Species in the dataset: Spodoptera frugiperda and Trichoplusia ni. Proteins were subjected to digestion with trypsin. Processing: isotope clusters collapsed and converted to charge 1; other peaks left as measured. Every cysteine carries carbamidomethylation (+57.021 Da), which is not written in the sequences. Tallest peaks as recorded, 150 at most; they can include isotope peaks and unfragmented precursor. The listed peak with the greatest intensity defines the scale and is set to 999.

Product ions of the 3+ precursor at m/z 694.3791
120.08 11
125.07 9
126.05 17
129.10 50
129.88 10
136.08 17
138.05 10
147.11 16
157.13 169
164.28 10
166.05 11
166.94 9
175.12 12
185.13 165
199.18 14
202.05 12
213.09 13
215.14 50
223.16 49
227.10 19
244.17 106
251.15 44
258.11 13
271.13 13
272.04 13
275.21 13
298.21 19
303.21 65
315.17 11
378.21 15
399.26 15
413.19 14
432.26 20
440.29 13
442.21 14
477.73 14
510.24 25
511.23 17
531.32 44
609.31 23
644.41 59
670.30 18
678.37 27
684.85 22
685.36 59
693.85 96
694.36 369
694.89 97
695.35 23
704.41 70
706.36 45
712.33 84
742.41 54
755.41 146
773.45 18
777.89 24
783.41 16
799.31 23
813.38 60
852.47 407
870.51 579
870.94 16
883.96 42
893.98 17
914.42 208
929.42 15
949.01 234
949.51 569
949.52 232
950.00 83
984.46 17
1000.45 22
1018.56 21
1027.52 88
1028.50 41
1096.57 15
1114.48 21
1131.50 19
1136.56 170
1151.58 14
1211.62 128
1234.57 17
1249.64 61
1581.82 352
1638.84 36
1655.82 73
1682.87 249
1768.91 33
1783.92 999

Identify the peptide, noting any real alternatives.
ALITTPDRDLDPELVERK - almost certain, 99%

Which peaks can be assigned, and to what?
147.11 y1 +K, 303.21 y2 +R, 432.26 y3 +E, 531.32 y4 +V, 644.41 y5 +L, 773.45 y6 +E, 870.51 y7 +P, 1581.82 y13, 1682.87 y14 +T, 1783.92 y15 +T, 949.01 y16^2 +I, 185.13 b2 +AL, 298.21 b3 +I, 399.26 b4 +T, 1211.62 b11, 129.10 y1-18, 157.13 a2, 213.09 internal PD, 215.14 internal IT, 227.10 internal PE, 712.33 internal PDRDLD, 949.52 y16^2 iso1

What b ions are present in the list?
b2, b3, b4 and b11.

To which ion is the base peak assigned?
m/z 1783.92 is labelled y15, which refers to the last 15 residues (TTPDRDLDPELVERK), charge 1+.

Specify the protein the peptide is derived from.
Uncharacterized protein LOC113509031 (LOC113509031, A0A7E5X654, Trichoplusia ni), residues 104 to 121.